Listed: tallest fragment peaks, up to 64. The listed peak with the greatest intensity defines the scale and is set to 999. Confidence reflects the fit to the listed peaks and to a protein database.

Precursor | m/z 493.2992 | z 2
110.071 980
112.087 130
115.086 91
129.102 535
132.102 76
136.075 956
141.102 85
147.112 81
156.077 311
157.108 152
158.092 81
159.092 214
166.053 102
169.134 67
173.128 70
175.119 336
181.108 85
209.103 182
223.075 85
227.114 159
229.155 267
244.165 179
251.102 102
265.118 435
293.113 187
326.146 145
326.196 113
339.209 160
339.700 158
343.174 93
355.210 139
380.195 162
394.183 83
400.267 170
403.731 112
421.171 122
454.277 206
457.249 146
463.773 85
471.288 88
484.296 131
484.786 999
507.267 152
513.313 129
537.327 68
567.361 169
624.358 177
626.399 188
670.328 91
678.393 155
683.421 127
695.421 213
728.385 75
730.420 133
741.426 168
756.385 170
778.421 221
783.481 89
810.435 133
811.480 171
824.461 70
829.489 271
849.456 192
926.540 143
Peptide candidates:
1. RVGTVLGQR	very high
Calculated monoisotopic mass: 984.5829 Da | Cleavages seen: 6 of 8 | Protein match: Mitochondrial mRNA pseudouridine synthase RPUSD3 (RPUSD3, Q6P087) | Protein's organism: Homo sapiens | Order not shown by the fragments: G3-V5
Ions assigned: 484.786 [parent-NH3++]; 175.119 [y1]; 829.489 [y8]; 626.399 [b6]; 811.480 [b8]; 157.108 [y1-H2O]; 730.420 [y7]; 484.296 [parent-H2O++]; 112.087 [Imm-R-NH3]; 513.313 [b5]; 683.421 [b7]; 343.174 [y3-NH3]; 783.481 [a8]; 158.092 [y1-NH3]
Apparently also in the isolation window: YEQIVKAH, 2+, precursor 494.27. Ions: 156.077 [y1]; 227.114 [y2]; 293.113 [b2]; 355.210 [y3]; 421.171 [b3]; 454.277 [y4]; 567.361 [y5]; 695.421 [y6]; 824.461 [y7]

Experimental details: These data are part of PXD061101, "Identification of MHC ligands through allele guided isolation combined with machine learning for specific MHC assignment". The sample was sourced from Homo sapiens. Sample details: strain: LP-1; material: cell line MHC class I immunopeptides; extract: 50% acetonitrile C18 elution. No protease was added before measurement. Note that the data were acquired on Q Exactive with HCD fragmentation.